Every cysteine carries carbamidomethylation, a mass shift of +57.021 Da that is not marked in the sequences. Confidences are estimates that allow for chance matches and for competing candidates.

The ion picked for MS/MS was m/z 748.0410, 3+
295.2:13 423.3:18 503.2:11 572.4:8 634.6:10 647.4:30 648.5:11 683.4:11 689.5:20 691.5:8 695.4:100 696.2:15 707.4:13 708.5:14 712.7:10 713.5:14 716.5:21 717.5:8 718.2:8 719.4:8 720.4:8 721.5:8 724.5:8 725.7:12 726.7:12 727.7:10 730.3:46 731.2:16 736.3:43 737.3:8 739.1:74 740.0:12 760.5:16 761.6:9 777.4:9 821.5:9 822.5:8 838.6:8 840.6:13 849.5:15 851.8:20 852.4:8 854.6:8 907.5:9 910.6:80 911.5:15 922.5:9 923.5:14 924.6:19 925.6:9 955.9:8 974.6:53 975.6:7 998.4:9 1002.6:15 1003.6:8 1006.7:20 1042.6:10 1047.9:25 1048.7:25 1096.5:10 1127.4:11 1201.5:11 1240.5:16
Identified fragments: {"y2": 295.2, "y3": 423.3, "y9": 1002.6, "y15^2+": 840.6, "b9": 998.4, "b10": 1127.4, "b11": 1240.5, "b17^2+": 910.6, "b18^2+": 974.6, "b19^2+": 1047.9, "y9 13C": 1003.6}
Peptide call: STCTINYSAELPLAQGIKFE
Confidence: 90%
Alternative assignments: n/a
Chemical formula: C99H156N24O33S
Calculated monoisotopic mass: 2241.0987 Da
Precursor error: +1.1 ppm
Backbone bonds with an ion: 7 of 19
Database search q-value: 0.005
Measured neutral mass: 2241.101 Da
Order taken from the database: S1-I5, N6-A9, P12-I17

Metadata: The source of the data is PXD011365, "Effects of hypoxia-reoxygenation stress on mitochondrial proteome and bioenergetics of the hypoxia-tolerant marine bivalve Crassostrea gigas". The specimen is from Magallana gigas. Sample details: material: gill mitochondria; extract: phosphoprotein-enriched mitochondrial proteins. The digest was prepared with trypsin. Fragmentation technique: CID. Fragment m/z values are accurate only to about 0.5.